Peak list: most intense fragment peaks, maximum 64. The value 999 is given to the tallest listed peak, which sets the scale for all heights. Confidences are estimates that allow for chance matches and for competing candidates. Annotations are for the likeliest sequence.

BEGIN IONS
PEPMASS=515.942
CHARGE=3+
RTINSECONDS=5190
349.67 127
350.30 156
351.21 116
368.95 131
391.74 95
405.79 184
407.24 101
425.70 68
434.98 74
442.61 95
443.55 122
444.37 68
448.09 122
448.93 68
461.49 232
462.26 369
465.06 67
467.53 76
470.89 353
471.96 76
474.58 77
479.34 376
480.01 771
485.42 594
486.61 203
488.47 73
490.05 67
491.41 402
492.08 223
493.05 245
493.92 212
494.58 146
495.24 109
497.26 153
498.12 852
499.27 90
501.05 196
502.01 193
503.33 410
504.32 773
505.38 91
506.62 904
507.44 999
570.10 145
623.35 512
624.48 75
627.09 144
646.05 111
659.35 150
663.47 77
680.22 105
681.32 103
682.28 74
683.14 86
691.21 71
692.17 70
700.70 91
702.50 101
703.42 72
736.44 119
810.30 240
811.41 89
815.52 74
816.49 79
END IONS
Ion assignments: y3 +LLR[Label:13C(6)] = 407.24; y5 +TD = 623.35; y6 +I = 736.44; y6++ = 368.95; y8++ +EI = 490.05; b4 = 497.26; b7 +AEI = 810.30; b7++ = 405.79; b8++ +I = 462.26; b11++ +TDL = 627.09; y5 M+1 = 624.48; b7 M+1 = 811.41
Best match: C[Carbamidomethyl]QHAAEIITDLLR[Label:13C(6)]
Certainty: very high
Modifications: carbamidomethylation on C1 and a heavy SILAC label on R13; Elemental formula: C59[13C]6H110N20O21S; Monoisotopic mass: 1544.8076 Da; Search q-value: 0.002; Taxon: Mus musculus; Neutral mass: 1544.804 Da; Stretches of unproven order: C1-A4, E6-I7, T9-D10, L12-R13

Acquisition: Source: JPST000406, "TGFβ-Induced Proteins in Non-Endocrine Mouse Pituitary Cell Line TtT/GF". Derived from Mus musculus. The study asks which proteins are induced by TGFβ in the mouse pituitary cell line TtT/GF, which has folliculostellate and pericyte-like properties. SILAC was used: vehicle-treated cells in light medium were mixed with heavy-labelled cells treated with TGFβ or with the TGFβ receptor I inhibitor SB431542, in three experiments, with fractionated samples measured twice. Peptides were generated by digestion with trypsin. These spectra were measured on LTQ Orbitrap. Expect fragment mass errors of up to 0.5 m/z.